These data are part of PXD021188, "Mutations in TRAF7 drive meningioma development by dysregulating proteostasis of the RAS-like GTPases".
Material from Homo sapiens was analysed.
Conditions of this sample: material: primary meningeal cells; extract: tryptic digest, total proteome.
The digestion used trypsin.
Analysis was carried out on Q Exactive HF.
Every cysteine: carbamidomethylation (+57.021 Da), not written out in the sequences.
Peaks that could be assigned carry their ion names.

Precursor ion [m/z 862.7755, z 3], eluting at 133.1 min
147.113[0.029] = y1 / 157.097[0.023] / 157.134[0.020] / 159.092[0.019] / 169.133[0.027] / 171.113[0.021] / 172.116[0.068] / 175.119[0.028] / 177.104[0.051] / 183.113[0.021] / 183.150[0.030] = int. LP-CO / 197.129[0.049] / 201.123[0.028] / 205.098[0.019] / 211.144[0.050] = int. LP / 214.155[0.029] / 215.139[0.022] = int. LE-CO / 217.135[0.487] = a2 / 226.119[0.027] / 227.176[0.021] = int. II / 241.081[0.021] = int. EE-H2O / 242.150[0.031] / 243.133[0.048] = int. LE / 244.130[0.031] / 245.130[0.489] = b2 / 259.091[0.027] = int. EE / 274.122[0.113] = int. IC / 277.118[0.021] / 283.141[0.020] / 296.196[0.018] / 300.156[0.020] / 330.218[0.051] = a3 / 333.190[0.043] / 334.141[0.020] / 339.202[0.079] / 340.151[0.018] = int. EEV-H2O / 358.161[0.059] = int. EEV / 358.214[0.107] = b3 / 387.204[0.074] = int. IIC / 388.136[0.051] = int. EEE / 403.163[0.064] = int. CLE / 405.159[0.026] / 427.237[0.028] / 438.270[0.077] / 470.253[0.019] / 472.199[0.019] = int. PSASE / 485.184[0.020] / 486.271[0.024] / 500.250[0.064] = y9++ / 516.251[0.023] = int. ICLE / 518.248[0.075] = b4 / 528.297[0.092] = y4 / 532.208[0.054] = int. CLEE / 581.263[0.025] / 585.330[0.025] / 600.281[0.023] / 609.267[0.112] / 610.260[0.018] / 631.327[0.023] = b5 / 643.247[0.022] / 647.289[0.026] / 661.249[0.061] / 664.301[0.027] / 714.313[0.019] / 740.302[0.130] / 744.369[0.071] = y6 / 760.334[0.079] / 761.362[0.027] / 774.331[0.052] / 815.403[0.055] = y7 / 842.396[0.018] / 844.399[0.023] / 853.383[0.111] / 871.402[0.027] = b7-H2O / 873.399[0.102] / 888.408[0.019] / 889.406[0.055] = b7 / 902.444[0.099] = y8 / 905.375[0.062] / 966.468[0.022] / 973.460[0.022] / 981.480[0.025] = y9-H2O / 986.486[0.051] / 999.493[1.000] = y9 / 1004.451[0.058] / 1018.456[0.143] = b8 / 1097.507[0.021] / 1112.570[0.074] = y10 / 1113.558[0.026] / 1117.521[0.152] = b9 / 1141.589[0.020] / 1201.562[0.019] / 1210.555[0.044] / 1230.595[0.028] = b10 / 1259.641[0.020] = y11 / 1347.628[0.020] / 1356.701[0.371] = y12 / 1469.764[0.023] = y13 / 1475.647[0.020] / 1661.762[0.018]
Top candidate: MIICLEEEVLPFIPSASEHMLK (firm, 99%)
Precursor error: +4.0 ppm | Explained intensity: 66% | Backbone bonds with an ion: 16 of 21 | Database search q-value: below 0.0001 | Order not shown by the fragments: M1-I2, S17-E18, H19-L21